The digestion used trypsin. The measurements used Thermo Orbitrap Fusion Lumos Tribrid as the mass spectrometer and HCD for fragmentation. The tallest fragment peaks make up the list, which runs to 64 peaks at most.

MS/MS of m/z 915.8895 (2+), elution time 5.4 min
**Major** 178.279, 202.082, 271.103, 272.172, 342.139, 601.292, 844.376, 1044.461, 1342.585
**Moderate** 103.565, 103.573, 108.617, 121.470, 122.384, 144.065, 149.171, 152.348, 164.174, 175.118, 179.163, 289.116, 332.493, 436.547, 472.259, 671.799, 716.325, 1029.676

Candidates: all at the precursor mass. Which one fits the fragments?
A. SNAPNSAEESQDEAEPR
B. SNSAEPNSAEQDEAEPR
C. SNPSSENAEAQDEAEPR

(B)

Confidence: secure
Peaks accounted for:
  175.12 y1
  272.17 y2
  472.26 y4
  601.29 y5
  716.33 y6
  844.38 y7
  1044.46 y9
  1342.59 y12
  671.80 y12^2+
  202.08 b2
  289.12 b3
  271.10 b3-18
  342.14 b4-18